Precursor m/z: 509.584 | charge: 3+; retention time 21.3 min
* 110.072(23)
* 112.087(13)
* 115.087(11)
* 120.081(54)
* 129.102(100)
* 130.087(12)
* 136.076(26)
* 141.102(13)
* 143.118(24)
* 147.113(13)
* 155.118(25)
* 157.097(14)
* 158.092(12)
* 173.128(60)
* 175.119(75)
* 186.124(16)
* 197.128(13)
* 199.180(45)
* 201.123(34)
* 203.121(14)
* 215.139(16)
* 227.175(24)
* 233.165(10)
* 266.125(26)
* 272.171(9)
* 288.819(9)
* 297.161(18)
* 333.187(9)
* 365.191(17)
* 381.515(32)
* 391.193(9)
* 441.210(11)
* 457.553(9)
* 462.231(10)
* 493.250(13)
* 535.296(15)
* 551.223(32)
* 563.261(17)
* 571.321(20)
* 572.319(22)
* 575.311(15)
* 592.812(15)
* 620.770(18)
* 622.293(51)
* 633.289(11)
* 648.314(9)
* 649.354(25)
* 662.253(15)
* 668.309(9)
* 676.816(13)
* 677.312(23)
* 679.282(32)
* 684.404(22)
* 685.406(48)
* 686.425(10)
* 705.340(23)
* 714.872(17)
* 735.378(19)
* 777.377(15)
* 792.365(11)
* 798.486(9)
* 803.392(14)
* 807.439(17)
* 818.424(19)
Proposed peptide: [Carbamidomethyl]-AHVQELLQC[Carbamidomethyl]SER
Estimated confidence: medium
Alternatives: AH[Carbamidomethyl]VQELLQC[Carbamidomethyl]SER - very low
Precursor neutral mass: 1525.730 Da
Identified fragments for the leading candidate: 175.12 is y1, 391.19 is y3, 551.22 is y4, 679.28 is y5, 792.37 is y6, 266.13 is b2, 365.19 is b3, 493.25 is b4, 622.29 is b5, 735.38 is b6, 676.82 is b11^2+, 158.09 is y1-17, 662.25 is y5-17, 110.07 is immonium H, 112.09 is immonium R-17

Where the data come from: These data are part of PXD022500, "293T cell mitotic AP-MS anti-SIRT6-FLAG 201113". Derived from Homo sapiens. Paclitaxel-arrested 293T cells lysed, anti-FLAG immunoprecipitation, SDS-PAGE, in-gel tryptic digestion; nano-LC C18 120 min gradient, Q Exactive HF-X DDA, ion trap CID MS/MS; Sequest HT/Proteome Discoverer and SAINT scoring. Enzymatic digestion was performed using trypsin. The technique used to fragment the peptides was HCD.